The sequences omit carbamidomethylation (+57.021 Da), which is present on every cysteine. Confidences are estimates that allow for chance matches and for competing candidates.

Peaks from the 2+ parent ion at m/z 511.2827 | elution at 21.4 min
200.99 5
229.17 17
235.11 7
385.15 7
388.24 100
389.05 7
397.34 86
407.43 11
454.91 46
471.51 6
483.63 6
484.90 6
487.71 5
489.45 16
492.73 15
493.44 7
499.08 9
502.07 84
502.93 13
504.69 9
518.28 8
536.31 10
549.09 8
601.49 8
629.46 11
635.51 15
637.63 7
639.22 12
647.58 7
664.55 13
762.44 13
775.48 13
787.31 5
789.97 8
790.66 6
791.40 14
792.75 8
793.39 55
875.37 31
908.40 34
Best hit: IDEKEFIK - 99%
Calculated monoisotopic mass: 1020.5492 Da | Cleavages seen: 7 of 7 | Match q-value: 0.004 | Protein's organism: Acetobacterium wieringae | Observed mass: 1020.551 Da | Residues the ladder does not order: none
Peak labels: 407.43 y3; 536.31 y4; 664.55 y5; 793.39 y6; 397.34 y6^2; 908.40 y7; 454.91 y7^2; 229.17 b2; 762.44 b6; 875.37 b7; 518.28 y4-H2O; 775.48 y6-H2O; 200.99 a2; 502.07 prec-H2O^2

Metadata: Species listed for the study: Acetobacterium wieringae and Anaerotignum neopropionicum DSM 3847. The peptides come from proteins digested with trypsin. These are CID spectra acquired on LTQ Orbitrap. Low-resolution MS/MS; allow 0.5 m/z on fragment masses.